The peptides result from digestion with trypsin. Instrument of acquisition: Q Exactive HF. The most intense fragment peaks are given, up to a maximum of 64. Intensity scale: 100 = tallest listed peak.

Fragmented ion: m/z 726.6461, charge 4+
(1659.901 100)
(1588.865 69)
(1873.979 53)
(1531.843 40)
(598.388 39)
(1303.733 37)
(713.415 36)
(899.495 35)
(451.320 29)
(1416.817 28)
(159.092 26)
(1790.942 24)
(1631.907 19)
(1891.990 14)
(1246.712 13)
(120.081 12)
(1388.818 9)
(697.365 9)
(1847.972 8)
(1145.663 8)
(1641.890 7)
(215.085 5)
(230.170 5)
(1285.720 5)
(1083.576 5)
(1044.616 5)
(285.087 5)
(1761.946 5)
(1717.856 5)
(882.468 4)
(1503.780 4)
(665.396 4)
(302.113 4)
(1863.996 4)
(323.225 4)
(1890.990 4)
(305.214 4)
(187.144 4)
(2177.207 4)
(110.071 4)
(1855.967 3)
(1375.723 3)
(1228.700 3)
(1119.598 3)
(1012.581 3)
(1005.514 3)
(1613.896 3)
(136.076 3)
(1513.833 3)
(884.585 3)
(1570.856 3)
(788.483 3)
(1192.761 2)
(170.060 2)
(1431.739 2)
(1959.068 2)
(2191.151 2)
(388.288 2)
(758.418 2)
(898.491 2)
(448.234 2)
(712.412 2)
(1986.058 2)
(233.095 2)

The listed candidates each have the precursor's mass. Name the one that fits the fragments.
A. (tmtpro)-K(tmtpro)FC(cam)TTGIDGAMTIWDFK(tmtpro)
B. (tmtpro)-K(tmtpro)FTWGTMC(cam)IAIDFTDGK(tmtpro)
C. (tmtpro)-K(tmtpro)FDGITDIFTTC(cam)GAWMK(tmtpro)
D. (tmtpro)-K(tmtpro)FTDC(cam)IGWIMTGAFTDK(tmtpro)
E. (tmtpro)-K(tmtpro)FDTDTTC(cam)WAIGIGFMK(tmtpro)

A: (tmtpro)-K(tmtpro)FC(cam)TTGIDGAMTIWDFK(tmtpro).

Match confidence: 99%
Matched peaks:
1659.901	b(10)
1588.865	b(9)
1873.979	b(12)-H2O
1531.843	b(8)
598.388	y(2)
1303.733	b(6)
713.415	y(3)
899.495	y(4)
451.320	y(1)
1416.817	b(7)
159.092	imm(W)
1790.942	b(11)
1631.907	a(10)
1891.990	b(12)
1246.712	b(5)
120.081	imm(F)
1388.818	a(7)
1145.663	b(4)
1641.890	b(10)-H2O
215.085	int. MT-H2O
1285.720	b(6)-H2O
1044.616	b(3)
882.468	y(4)-NH3
302.113	int. WD
1863.996	a(12)
305.214	whole tag
1228.700	b(5)-H2O
1012.581	y(5)
1513.833	b(8)-H2O
884.585	b(2)
1570.856	b(9)-H2O
2191.151	b(14)
233.095	int. MT